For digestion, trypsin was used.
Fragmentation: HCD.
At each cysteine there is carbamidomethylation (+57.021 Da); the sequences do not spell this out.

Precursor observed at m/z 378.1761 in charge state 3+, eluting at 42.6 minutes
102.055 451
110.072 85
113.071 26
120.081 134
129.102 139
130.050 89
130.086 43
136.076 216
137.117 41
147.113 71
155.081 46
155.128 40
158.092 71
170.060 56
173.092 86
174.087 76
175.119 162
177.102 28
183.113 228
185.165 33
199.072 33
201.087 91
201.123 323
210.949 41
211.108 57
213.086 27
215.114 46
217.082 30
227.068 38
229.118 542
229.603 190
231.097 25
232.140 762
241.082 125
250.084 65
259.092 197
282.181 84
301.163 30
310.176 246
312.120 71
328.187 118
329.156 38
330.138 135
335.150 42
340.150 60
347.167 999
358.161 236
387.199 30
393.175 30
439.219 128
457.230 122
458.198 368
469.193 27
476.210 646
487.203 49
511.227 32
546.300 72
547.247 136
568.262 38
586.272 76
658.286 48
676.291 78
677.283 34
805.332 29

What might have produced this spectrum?
* EVVEEAEN(+0.98)GR (confident, 99%)

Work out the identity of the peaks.
175.119 y1, 232.140 y2, 347.167 y3, 174.087 y3(2+), 476.210 y4, 547.247 y5, 676.291 y6, 805.332 y7, 229.118 b2, 328.187 b3, 457.230 b4, 586.272 b5, 158.092 y1-NH3, 215.114 y2-NH3, 329.156 y3-H2O, 330.138 y3-NH3, 458.198 y4-H2O, 229.603 y4-H2O(2+), 658.286 y6-H2O, 211.108 b2-H2O, 310.176 b3-H2O, 439.219 b4-H2O, 568.262 b5-H2O, 102.055 a1, 201.123 a2, 173.092 int EA-CO, 201.087 int EA, 231.097 int EE-CO, 241.082 int EE-H2O, 259.092 int EE, 340.150 int VEE-H2O, 358.161 int VEE

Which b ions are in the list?
b2, b3, b4 and b5.

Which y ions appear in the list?
y1, y2, y3, y4, y5, y6 and y7.

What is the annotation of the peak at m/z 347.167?
Peak m/z 347.167 -> y3: the last 3 residues (NGR), charge 1+.

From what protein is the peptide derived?
Prothymosin alpha (PTMA, P06454), residues 22 to 31.